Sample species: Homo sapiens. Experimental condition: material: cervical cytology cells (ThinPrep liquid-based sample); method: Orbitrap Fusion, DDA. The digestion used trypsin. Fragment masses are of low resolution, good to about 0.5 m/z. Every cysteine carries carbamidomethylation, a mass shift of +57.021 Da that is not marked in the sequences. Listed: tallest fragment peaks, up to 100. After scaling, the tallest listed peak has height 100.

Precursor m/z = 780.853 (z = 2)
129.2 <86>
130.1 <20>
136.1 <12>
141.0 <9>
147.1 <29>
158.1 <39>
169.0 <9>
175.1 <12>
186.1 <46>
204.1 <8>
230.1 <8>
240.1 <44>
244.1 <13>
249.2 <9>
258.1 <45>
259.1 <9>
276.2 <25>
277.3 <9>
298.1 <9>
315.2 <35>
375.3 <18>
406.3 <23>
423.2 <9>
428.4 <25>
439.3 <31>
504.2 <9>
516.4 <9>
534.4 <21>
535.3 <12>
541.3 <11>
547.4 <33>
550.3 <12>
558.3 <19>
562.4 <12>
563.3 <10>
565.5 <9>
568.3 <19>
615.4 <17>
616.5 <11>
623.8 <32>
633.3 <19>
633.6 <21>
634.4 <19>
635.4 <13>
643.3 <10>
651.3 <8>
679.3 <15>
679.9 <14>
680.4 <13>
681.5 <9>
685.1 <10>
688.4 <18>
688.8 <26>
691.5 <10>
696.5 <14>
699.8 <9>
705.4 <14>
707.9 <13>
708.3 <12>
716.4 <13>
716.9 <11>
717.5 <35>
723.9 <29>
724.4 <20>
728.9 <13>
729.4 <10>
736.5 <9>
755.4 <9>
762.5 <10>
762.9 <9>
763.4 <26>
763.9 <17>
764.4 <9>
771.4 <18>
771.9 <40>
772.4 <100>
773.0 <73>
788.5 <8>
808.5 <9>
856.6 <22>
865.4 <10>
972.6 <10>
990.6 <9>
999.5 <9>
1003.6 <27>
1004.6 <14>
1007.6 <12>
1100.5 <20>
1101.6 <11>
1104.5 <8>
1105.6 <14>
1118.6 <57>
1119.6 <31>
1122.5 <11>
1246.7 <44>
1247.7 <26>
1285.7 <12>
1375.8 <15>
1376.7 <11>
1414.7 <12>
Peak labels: y1 147.1; y2 276.2; y3 439.3; y4 568.3; y5 696.5; y7 1003.6; y8 1118.6; y9 1246.7; y9 2+ 623.8; y10 1375.8; y11 2+ 723.9; b2 186.1; b3 315.2; b5 558.3; b6 705.4; b7 865.4; b9 1122.5; b10 1285.7; b11 1414.7; y1-H2O 129.2; y4-H2O 550.3; y8-H2O 1100.5; b2-NH3 169.0; b3-NH3 298.1; b5-NH3 541.3; b9-H2O 1104.5; a2 158.1; y5-NH3 or y10-H2O 2+ 679.3; b6-NH3 or y10 2+ 688.4; p-H2O 2+ 771.9; Imm-Y 136.1; y7 13C 1004.6; y8-H2O 13C 1101.6; y8 13C 1119.6; y9 13C 1247.7; y10 13C 1376.7
Candidates, best first:
1) NAEKDFCKEYEK (very strong, 99%)
Formula: C67H101N17O24S
Monoisotopic mass: 1559.6926 Da
Intensity explained: 44%
Cleavages seen: 11 of 11
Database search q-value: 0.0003
Source protein: Serine protease inhibitor Kazal-type 5 (SPINK5, Q9NQ38)
Protein positions: 219-230
Organism: Homo sapiens
Residues whose order the peaks leave open: none